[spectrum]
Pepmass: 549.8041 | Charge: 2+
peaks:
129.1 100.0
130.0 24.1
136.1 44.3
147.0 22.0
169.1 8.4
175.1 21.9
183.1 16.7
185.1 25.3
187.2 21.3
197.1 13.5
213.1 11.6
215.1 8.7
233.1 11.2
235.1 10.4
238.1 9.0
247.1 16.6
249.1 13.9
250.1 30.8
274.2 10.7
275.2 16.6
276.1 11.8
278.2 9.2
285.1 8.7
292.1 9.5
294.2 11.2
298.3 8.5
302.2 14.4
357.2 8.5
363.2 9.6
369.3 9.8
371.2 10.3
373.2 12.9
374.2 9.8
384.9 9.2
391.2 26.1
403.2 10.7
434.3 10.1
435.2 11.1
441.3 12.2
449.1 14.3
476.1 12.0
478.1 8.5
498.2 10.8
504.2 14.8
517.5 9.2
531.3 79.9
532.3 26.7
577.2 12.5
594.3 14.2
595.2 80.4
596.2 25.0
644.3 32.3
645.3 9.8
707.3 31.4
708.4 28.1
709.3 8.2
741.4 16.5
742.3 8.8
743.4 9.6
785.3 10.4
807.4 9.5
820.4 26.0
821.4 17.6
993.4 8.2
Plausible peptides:
* KYVIPGM(+15.99)FK (almost certain, 99%)
Modifications: oxidation on M7
Mass error: -0.6 ppm
Matched intensity: 38%
Cleavages seen: 7 of 8
Taxon: Rattus norvegicus
Stretches of unproven order: K1-Y2
Assigned peaks: 147.0 = y1; 294.2 = y2; 441.3 = y3; 498.2 = y4; 250.1 = y4++; 595.2 = y5; 298.3 = y5++; 807.4 = y7; 292.1 = b2; 391.2 = b3; 504.2 = b4; 129.1 = y1-H2O; 275.2 = b2-NH3; 373.2 = b3-H2O; 363.2 = a3; 136.1 = imm Y; 596.2 = y5 isotope

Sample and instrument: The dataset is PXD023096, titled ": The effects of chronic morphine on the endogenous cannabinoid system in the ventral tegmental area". The specimen is from Rattus norvegicus. Recorded for this sample: strain: Sprague Dawley; material: ventral tegmental area tissue; extract: RIPA lysate, SDS-PAGE in-gel trypsin digest. Instrument for these spectra: Orbitrap Fusion Lumos. The fragment scans are low resolution (about ±0.5 m/z).